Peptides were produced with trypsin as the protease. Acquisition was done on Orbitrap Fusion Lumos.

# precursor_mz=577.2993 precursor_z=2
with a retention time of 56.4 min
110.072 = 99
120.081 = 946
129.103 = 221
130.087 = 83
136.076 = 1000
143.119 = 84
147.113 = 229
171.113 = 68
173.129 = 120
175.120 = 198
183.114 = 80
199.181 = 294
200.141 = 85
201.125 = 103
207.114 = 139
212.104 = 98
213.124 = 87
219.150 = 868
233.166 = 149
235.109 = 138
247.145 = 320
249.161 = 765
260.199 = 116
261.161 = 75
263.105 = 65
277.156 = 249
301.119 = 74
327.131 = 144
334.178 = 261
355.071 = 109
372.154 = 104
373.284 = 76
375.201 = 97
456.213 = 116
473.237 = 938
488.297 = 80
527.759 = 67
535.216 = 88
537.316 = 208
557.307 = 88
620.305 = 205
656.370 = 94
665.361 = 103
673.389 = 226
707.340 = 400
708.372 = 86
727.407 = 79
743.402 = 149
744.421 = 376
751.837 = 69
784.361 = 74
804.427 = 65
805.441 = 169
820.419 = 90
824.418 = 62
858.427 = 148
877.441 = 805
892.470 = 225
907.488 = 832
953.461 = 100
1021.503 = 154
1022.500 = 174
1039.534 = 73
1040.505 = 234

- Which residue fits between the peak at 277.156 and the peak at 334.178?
  The residue mass of glycine (G) is 57.021, which matches the gap of 57.022.

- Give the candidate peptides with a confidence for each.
  LYGISFPNDK (0.99)

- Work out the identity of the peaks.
  immonium F: 120.081
y1-H2O: 129.103
y1-NH3: 130.087
immonium Y: 136.076
int(GI-CO): 143.119
y1: 147.113
int(GI): 171.113
int(IS-CO): 173.129
int(IS-H2O): 183.114
int(IS): 201.125
int(SF-CO): 207.114
int(PN): 212.104
int(SF): 235.109
a2: 249.161
b2: 277.156
int(PND): 327.131
b3: 334.178
y4-NH3: 456.213
y4: 473.237
y5: 620.305
y6: 707.340
y7: 820.419
y8: 877.441
b8: 892.470
y9-H2O: 1022.500
y9: 1040.505

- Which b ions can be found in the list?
  b2, b3 and b8.

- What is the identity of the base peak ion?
  m/z 136.076 is immonium Y: the immonium ion of tyrosine.

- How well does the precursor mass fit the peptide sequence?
  The calculated value is m/z 577.2980, and the resulting error is +2.2 ppm.

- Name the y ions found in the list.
  y1, y4, y5, y6, y7, y8 and y9.